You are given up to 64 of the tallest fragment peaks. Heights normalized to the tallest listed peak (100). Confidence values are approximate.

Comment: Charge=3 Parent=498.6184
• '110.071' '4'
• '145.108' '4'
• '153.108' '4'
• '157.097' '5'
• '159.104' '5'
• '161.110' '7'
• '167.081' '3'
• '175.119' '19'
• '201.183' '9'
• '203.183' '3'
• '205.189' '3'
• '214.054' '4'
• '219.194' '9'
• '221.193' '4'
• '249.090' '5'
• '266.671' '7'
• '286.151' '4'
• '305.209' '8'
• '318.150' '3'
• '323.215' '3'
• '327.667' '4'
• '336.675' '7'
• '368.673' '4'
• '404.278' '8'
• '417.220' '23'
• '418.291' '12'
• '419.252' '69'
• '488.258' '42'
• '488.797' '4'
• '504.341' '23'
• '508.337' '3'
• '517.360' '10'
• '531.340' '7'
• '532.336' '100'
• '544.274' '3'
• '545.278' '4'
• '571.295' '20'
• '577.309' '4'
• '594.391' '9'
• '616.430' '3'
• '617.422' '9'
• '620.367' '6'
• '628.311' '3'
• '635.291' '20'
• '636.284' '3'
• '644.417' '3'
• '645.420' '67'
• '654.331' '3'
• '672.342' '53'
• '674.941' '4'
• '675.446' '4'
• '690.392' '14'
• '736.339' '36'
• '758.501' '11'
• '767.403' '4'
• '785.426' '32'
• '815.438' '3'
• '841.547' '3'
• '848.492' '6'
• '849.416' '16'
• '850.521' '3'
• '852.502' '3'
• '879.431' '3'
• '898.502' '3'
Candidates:
#1 [+304.2054]-NLLITM[+15.9949]AGNAR	confident
Molecular formula: C56[13C]7H112N19[15N]O19S | Theoretical neutral mass: 1492.8339 Da | Precursor error: -0.3 ppm | Matched intensity: 74% | Cleavages seen: 8 of 10 | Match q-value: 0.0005 | Protein match: ATP synthase subunit O, mitochondrial (PTTT1_LOCUS46706, A0A8J9SHL9) | Species: Phaeodactylum tricornutum | Precursor neutral mass: 1492.833 Da
Peak assignments: 175.119 = y1 | 249.090 = internal-TM[+15.9949] | 286.151 = y6-CH4SO^2 | 305.209 = whole tag | 318.150 = y6^2 | 336.675 = y7-CH4SO^2 | 368.673 = y7^2 | 417.220 = y4 | 419.252 = b1 | 488.258 = y5 | 504.341 = a2 | 532.336 = b2 | 571.295 = y6-CH4SO | 617.422 = a3 | 635.291 = y6 | 645.420 = b3 | 672.342 = y7-CH4SO | 736.339 = y7 | 758.501 = b4 | 785.426 = y8-CH4SO | 841.547 = b5-H2O | 849.416 = y8 | 898.502 = y9-CH4SO

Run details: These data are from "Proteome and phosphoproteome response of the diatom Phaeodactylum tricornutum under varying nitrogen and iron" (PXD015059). Source species: Phaeodactylum tricornutum. The sample: material: cells. Cleavage enzyme: trypsin. Acquisition was done on LTQ Orbitrap Velos.